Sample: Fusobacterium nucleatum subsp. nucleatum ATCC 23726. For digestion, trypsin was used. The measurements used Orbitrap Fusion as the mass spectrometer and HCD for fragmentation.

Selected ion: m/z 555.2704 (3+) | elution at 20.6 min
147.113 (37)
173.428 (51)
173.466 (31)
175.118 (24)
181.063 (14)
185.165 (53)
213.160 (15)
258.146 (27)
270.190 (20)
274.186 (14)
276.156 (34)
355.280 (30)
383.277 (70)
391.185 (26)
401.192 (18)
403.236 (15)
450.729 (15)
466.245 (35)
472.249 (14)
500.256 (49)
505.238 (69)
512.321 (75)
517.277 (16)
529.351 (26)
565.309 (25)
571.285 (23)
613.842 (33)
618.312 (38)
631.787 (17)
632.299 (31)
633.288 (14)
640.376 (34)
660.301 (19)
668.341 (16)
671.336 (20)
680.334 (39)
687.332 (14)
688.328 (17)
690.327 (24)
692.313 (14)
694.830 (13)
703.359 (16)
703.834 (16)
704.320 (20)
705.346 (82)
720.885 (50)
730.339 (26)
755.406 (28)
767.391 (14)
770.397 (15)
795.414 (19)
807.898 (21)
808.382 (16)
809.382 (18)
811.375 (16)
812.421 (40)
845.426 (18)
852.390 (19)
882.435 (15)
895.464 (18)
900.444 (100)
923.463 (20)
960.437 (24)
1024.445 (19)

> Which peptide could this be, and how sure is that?
#1 RLIEQN[+0.9840]GM[+15.9949]SLNDEK (confidence 0.99)

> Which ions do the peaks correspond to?
y1+: 147.113
y2+: 276.156
y3+: 391.185
y5+: 618.312
y6+: 705.346
y7+: 852.390
b2+: 270.190
b3+: 383.277
b4+: 512.321
b5+: 640.376
b6+: 755.406
b7+: 812.421
b12++: 694.830
y2-H2O+: 258.146
y6-H2O+: 687.332
y9-CH4SO+: 960.437
b7-NH3+: 795.414
b8-CH4SO+: 895.464
b10-H2O++: 571.285
a3+: 355.280

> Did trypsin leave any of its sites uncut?
Missed sites: 1, after R1.